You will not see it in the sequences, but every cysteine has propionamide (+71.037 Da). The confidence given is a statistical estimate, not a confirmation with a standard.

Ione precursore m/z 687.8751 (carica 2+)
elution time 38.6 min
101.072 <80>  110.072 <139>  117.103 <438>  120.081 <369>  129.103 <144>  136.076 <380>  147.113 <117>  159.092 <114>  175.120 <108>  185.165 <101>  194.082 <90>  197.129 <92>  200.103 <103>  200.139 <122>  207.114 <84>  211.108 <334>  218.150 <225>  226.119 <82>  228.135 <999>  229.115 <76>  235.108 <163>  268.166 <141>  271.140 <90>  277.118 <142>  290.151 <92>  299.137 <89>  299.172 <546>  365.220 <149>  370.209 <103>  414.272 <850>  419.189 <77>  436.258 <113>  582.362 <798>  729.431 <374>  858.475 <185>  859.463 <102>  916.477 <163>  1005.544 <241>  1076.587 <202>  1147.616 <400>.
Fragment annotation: y1 +K (147.113) | y2 +A (218.150) | y4 +PV (414.272) | y6 +PA (582.362) | y7 +F (729.431) | y7++ (365.220) | y8 +E (858.475) | y9 +F (1005.544) | y10 +A (1076.587) | y11 +A (1147.616) | b2 +VQ (228.135) | b3 +A (299.172) | b4 +A (370.209) | y1-H2O (129.103) | b2-NH3 (211.108) | a2 (200.139) | internal PV (197.129) | internal QA (200.103) | internal APV (268.166) | internal QAA (271.140) | internal FE (277.118) | internal AAF (290.151) | internal PAPVA (436.258) | immonium Q (101.072) | immonium F (120.081)
What it could be:
* VQAAFEFPAPVAK (99%)
Modified residues: none
Molecular formula: C66H99N15O17
Theoretical neutral mass: 1373.7343 Da
Backbone bonds with an ion: 9 of 12
Measured neutral mass: 1373.736 Da
Order not fixed by the main ion series: V1-Q2, P8-A9, P10-V11

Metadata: Proteolysis was carried out with trypsin. Mass spectrometer: Q Exactive.